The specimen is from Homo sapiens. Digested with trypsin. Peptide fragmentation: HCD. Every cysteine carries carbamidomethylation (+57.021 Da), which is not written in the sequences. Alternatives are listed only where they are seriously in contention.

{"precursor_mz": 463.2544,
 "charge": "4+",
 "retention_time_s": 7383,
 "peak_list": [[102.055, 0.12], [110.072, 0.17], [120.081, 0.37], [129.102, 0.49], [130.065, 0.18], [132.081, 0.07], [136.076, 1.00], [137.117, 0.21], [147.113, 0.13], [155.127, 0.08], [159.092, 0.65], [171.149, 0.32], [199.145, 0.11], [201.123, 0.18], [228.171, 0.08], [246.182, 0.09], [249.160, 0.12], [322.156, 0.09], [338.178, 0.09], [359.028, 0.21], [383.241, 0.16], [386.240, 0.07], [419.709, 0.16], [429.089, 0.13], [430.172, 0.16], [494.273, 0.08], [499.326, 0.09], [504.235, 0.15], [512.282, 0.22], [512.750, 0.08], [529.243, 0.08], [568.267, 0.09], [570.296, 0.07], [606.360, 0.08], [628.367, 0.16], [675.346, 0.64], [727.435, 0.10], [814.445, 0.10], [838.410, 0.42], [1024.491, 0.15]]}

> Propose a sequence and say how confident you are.
  VVKIGSLEWYYEHVK [0.99]

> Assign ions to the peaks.
102.055 = E immonium, 110.072 = H immonium, 129.102 = y1-H2O, 136.076 = Y immonium, 147.113 = y1, 159.092 = W immonium, 171.149 = a2, 199.145 = b2, 201.123 = SL internal, 228.171 = y2-H2O, 246.182 = y2, 338.178 = y5^2, 383.241 = y3, 386.240 = KIGS internal, 419.709 = y6^2, 430.172 = YEH internal, 494.273 = y4-H2O, 504.235 = y7-NH3^2, 512.282 = y4, 512.750 = y7^2, 529.243 = YEHV internal, 568.267 = y8-H2O^2, 675.346 = y5, 838.410 = y6, 1024.491 = y7

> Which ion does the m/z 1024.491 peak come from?
Peak m/z 1024.491 -> y7: the last 7 residues (WYYEHVK), charge 1+.

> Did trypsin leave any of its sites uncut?
The chain stayed uncut after K3, which makes 1.

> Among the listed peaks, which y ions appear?
y1, y2, y3, y4, y5, y6 and y7.

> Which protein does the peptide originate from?
Melanophilin (MLPH, Q9BV36), residues 112 to 126.